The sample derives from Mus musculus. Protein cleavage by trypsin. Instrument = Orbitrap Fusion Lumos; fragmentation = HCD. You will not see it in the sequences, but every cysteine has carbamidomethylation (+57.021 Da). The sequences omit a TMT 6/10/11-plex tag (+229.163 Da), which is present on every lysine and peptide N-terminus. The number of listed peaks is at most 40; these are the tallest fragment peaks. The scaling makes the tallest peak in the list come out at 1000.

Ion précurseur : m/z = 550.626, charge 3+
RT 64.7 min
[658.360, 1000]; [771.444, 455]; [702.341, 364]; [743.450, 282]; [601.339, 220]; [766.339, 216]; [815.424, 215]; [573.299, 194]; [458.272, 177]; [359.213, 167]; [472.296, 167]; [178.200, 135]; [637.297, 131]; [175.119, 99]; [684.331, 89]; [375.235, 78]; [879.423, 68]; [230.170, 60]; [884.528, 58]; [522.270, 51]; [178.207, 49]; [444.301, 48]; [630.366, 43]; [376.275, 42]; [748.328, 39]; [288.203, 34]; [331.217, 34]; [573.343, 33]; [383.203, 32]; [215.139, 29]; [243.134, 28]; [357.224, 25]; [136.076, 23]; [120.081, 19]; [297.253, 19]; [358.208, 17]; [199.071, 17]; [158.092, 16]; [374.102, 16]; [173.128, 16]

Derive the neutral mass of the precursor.
By the relation M = (m/z − 1.00728) × 3, M is 1648.856 Da.

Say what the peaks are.
175.119 y1, 288.203 y2, 375.235 y3, 522.270 y4, 637.297 y5, 766.339 y6, 879.423 y7, 359.213 b1, 472.296 b2, 601.339 b3, 658.360 b4, 771.444 b5, 884.528 b6, 158.092 y1-NH3, 357.224 y3-H2O, 358.208 y3-NH3, 458.272 y4-CH4SO, 573.299 y5-CH4SO, 702.341 y6-CH4SO, 748.328 y6-H2O, 815.424 y7-CH4SO, 331.217 a1, 444.301 a2, 573.343 a3, 630.366 a4, 743.450 a5, 215.139 int. LE-CO, 243.134 int. LE, 230.170 whole tag

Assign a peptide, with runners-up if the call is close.
ELEGLLEDM[Oxidation]SIR
Conf.: confident